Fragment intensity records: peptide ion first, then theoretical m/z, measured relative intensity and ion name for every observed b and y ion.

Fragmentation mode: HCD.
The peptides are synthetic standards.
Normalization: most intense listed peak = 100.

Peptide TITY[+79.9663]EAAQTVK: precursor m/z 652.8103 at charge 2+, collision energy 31
(147.113 13) <y1>
(215.139 39) <b2>
(246.181 6) <y2>
(316.187 8) <b3>
(347.229 14) <y3>
(475.287 13) <y4>
(545.744 62) <y9++>
(546.325 21) <y5>
(559.216 2) <b4>
(602.286 5) <y10++>
(617.362 27) <y6>
(688.259 2) <b5>
(746.404 36) <y7>
(759.296 1) <b6>
(989.434 33) <y8>
(1090.482 100) <y9>

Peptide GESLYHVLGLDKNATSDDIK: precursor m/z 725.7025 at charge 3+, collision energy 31
(147.113 56) <y1>
(187.071 38) <b2>
(260.197 100) <y2>
(274.103 37) <b3>
(375.224 13) <y3>
(387.187 10) <b4>
(490.251 4) <y4>
(496.256 15) <y9++>
(550.251 5) <b5>
(553.770 6) <y10++>
(577.283 13) <y5>
(638.823 11) <y12++>
(678.330 31) <y6>
(687.310 22) <b6>
(695.365 20) <y13++>
(713.870 7) <b13++>
(744.899 12) <y14++>
(749.368 33) <y7>
(786.378 27) <b7>
(799.912 3) <b15++>
(813.428 38) <y15++>
(863.411 43) <y8>
(894.960 26) <y16++>
(899.462 16) <b8>
(900.942 4) <b17++>
(951.502 8) <y17++>
(956.484 11) <b9>
(958.455 32) <b18++>
(991.505 8) <y9>
(995.018 16) <y18++>
(1069.568 12) <b10>
(1106.532 6) <y10>
(1184.595 14) <b11>
(1276.638 7) <y12>
(1389.722 11) <y13>

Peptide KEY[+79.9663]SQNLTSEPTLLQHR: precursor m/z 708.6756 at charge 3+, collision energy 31
(175.119 6) <y1>
(312.178 6) <y2>
(333.706 2) <y5++>
(384.230 3) <y6++>
(415.658 13) <b6++>
(432.756 51) <y7++>
(440.236 10) <y3>
(472.200 13) <b7++>
(497.277 1) <y8++>
(501.174 3) <b3>
(522.724 18) <b8++>
(540.793 3) <y9++>
(553.320 17) <y4>
(588.207 3) <b4>
(591.317 3) <y10++>
(666.405 13) <y5>
(716.265 11) <b5>
(767.452 13) <y6>
(830.308 42) <b6>
(864.505 100) <y7>
(943.392 19) <b7>
(993.548 11) <y8>
(1044.440 5) <b8>
(1080.580 29) <y9>
(1131.472 2) <b9>
(1181.627 16) <y10>
(1260.514 9) <b10>